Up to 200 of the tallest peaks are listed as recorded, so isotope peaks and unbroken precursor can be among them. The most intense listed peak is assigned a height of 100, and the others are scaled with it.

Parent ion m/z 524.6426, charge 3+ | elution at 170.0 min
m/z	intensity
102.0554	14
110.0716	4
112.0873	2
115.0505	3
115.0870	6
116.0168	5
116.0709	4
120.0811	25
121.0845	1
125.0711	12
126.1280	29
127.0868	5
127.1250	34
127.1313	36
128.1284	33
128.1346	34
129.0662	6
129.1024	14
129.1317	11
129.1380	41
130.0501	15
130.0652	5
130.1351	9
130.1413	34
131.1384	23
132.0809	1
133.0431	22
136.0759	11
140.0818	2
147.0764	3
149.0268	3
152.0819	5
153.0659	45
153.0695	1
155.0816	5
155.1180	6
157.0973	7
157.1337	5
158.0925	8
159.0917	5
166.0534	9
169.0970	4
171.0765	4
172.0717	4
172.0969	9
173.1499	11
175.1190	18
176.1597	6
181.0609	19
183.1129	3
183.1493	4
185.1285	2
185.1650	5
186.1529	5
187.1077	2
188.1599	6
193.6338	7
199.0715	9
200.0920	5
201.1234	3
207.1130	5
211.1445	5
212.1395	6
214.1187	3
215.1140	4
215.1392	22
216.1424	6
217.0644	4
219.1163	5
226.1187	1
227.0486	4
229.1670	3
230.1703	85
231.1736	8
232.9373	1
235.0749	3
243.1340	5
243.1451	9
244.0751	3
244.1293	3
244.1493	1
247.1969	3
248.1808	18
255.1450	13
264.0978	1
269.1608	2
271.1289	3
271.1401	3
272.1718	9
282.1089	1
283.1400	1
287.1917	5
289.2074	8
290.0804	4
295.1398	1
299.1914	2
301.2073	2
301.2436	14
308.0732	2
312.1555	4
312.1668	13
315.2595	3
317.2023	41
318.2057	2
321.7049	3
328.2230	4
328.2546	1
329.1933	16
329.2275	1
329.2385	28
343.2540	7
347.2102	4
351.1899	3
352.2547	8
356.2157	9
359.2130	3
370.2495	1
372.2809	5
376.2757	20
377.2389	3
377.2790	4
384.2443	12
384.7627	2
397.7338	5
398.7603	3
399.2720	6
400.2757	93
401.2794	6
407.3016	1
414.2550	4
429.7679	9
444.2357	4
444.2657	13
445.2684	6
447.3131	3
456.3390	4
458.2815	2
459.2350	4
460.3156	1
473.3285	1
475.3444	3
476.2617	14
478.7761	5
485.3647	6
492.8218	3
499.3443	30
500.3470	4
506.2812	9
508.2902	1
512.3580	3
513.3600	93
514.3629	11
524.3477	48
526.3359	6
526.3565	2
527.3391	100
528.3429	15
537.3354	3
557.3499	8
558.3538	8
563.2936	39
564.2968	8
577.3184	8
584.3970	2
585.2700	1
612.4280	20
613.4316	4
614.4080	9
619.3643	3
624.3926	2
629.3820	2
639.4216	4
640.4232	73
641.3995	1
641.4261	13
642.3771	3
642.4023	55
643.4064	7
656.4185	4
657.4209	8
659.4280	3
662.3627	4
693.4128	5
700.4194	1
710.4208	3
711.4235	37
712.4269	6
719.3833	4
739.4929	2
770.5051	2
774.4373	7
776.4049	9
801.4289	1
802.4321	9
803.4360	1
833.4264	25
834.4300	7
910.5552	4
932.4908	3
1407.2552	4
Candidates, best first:
1) [TMT6plex]-SPLLVGGGVSFGPR - very high, 99%
Elemental formula: C69[13C]4H119N18[15N]O19
Precursor error: +1.6 ppm
Bonds covered: 13 of 13
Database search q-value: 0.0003
Protein match: Large ribosomal subunit protein uL4c (EMIHUDRAFT_441818, R1DBB7)
Residues: 110-123
Measured neutral mass: 1570.906 Da
Residues the ladder does not order: none
Fragment ions: 112.0873 (R-NH3 immonium) | 120.0811 (F immonium) | 121.0845 (F immonium 13C) | 126.1280 (tag reporter) | 127.1250 (tag reporter) | 127.1313 (tag reporter) | 128.1284 (tag reporter) | 128.1346 (tag reporter) | 129.1317 (tag reporter) | 129.1380 (tag reporter) | 130.1351 (tag reporter) | 130.1413 (tag reporter) | 131.1384 (tag reporter) | 158.0925 (y1-NH3) | 172.0717 (int(GGG)) | 175.1190 (y1) | 214.1187 (int(VGG)) | 226.1187 (int(GVS-H2O)) | 230.1703 (whole tag) | 231.1736 (whole tag 13C) | 244.1293 (int(GVS)) | 255.1450 (y2-NH3) | 271.1401 (int(VGGG)) | 272.1718 (y2) | 289.2074 (a1) | 312.1668 (y3-NH3) | 317.2023 (b1) | 318.2057 (b1 13C) | 329.1933 (y3) | 351.1899 (y7-H2O++) | 414.2550 (b2) | 459.2350 (y4-NH3) | 476.2617 (y4) | 499.3443 (a3) | 500.3470 (a3 13C) | 527.3391 (b3) | 528.3429 (b3 13C) | 537.3354 (int(PLLVGG)) | 563.2936 (y5) | 564.2968 (y5 13C) | 612.4280 (a4) | 613.4316 (a4 13C) | 640.4232 (b4) | 641.4261 (b4 13C) | 662.3627 (y6) | 719.3833 (y7) | 739.4929 (b5) | 776.4049 (y8) | 833.4264 (y9) | 834.4300 (y9 13C) | 910.5552 (b8) | 932.4908 (y10)

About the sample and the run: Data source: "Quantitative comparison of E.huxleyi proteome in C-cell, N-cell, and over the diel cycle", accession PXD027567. The sample was taken from Emiliania huxleyi. The proteins were cleaved with trypsin. The mass spectrometer used was Q Exactive HF, with HCD as the fragmentation method.